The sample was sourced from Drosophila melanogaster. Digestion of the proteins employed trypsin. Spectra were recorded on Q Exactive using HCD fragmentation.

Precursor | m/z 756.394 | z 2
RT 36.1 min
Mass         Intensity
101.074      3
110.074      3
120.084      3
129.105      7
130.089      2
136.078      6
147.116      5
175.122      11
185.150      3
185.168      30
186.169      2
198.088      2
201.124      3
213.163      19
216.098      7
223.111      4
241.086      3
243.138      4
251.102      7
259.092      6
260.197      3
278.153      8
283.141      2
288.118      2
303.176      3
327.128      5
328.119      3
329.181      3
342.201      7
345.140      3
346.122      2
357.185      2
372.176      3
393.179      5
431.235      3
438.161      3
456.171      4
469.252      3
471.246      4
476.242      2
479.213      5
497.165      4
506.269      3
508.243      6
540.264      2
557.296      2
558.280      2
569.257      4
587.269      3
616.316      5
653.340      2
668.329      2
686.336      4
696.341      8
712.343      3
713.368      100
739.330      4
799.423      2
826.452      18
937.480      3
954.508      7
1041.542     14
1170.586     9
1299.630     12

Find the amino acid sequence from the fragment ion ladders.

The precursor appears at m/z 756.394 with charge 2+; its neutral mass is 1510.773 Da.

Take water plus a proton (19.018) as the start and read the y series from the C-terminus:
y1 175.122: +156.104 = R
y2 303.176: +128.054 = Q
y3 431.235: +128.059 = Q
y5 616.316: +185.081 = maybe A + N, or G + Q; order not shown
y6 713.368: +97.052 = P
y7 826.452: +113.084 = L/I
y8 954.508: +128.056 = Q
y9 1041.542: +87.034 = S
y10 1170.586: +129.044 = E
y11 1299.630: +129.044 = E
The gap from the last y ion to the whole peptide (MH+) is 212.15, which corresponds to maybe L/I + V; order not shown

The b ions, taken from the N-terminus, build up from a proton (1.007):
b2 213.163: +212.156 = maybe L/I + V; order not shown
b3 342.201: +129.038 = E
b4 471.246: +129.045 = E
b5 558.280: +87.034 = S
b6 686.336: +128.056 = Q
b7 799.423: +113.087 = L/I

So far the sequence reads {212.156}EESQLP{185.081}QQR, with masses in place of the unread parts. L stands for leucine or isoleucine, which have the same mass.

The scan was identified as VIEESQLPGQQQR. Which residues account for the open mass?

212.156: VI, 212.152 by calculation
185.081: GQ, 185.080 by calculation
The whole peptide comes to 1510.774 Da, against 1510.773 measured.

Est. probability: 99%
Fragment annotation: {"y1": 175.122, "a2": 185.168, "a2 iso1": 186.169, "internal SQ-H2O": 198.088, "b2": 213.163, "internal SQ": 216.098, "internal EE": 259.092, "internal PGQ": 283.141, "y2": 303.176, "internal ESQ-H2O": 327.128, "internal SQL": 329.181, "b3": 342.201, "internal ESQ": 345.140, "internal EES": 346.122, "y6++": 357.185, "internal IEE": 372.176, "y3": 431.235, "y8-NH3++": 469.252, "b4": 471.246, "b5-H2O": 540.264, "b5": 558.280, "y5": 616.316, "b6-H2O": 668.329, "b6": 686.336, "y6-NH3": 696.341, "y6": 713.368, "b7": 799.423, "y7": 826.452, "y8-NH3": 937.480, "y8": 954.508, "y9": 1041.542, "y10": 1170.586, "y11": 1299.630}